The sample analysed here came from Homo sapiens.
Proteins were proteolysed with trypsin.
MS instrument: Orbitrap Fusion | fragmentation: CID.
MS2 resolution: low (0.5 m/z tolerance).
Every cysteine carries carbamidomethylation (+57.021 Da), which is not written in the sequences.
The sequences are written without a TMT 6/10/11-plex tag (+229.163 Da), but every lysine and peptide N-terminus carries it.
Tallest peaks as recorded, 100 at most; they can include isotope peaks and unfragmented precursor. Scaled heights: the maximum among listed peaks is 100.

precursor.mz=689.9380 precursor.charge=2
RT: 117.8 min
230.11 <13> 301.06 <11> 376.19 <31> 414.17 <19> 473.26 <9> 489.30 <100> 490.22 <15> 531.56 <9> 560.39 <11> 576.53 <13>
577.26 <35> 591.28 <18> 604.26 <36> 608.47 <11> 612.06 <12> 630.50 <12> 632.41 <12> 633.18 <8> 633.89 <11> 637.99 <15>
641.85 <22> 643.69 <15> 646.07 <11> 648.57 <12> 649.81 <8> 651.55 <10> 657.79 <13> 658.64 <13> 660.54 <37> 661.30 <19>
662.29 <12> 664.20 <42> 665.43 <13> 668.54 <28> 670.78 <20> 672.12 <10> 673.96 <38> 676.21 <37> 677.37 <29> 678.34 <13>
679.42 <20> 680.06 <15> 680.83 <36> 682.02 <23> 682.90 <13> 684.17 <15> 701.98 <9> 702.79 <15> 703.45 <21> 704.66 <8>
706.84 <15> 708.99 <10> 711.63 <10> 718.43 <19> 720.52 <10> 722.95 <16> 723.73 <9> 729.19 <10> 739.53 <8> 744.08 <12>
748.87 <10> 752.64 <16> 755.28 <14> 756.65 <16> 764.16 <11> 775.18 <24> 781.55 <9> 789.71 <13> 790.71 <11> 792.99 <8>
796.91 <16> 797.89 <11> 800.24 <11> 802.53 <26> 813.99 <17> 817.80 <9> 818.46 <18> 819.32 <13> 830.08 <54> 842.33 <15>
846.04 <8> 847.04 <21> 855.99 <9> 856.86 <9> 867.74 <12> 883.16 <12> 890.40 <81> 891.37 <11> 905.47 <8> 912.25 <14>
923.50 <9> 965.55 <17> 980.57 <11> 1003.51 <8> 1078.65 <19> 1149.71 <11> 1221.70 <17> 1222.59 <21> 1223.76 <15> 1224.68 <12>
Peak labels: {"376.19": "y1 +K", "489.30": "y2 +L", "604.26": "y3 +D", "703.45": "y4 +V", "802.53": "y5 +V", "965.55": "y6 +Y", "1078.65": "y7 +L", "301.06": "b1 +A", "414.17": "b2 +L", "577.26": "b3 +Y", "676.21": "b4 +V", "890.40": "b6 +VD", "1003.51": "b7 +L", "680.83": "precursor-H2O²⁺", "490.22": "y2+i", "891.37": "b6+i"}
Top hit: ALYVVDLK
Estimated confidence: high, 99%
Modified residues: only the fixed ones
Explained intensity: 29%
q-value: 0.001
Neutral mass: 1377.861 Da